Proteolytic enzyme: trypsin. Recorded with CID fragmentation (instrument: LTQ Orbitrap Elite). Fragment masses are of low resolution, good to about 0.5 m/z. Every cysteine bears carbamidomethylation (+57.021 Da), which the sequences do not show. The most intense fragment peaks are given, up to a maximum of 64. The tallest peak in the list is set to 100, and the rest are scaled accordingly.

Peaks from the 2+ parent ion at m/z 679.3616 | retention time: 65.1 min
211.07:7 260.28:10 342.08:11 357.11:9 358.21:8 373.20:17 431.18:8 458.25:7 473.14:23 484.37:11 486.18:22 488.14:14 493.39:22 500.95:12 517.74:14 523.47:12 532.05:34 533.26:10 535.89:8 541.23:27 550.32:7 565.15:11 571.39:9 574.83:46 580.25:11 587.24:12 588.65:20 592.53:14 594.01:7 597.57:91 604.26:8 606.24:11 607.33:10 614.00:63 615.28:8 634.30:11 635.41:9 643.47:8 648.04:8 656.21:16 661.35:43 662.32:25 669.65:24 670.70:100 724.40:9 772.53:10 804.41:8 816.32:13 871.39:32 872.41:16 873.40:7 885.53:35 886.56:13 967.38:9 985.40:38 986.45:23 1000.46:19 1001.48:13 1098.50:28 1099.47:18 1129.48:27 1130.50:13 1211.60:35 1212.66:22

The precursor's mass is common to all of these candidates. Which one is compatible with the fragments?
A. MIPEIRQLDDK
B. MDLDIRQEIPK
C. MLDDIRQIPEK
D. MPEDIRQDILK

Which one? D, MPEDIRQDILK. b and y ion matches: 4 for A, 9 for B, 9 for C and 17 for D.

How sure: almost certain, 99%
Marked peaks: 260.28 is y2 | 373.20 is y3 | 488.14 is y4 | 772.53 is y6 | 885.53 is y7 | 1000.46 is y8 | 500.95 is y8++ | 1129.48 is y9 | 614.00 is y10++ | 473.14 is b4 | 985.40 is b8 | 493.39 is b8++ | 1098.50 is b9 | 1211.60 is b10 | 606.24 is b10++ | 211.07 is b2-H2O | 724.40 is b6-H2O | 967.38 is b8-H2O | 670.70 is parent-H2O++ | 886.56 is y7 M+1 | 986.45 is b8 M+1 | 1001.48 is y8 M+1 | 1099.47 is b9 M+1 | 1130.50 is y9 M+1 | 1212.66 is b10 M+1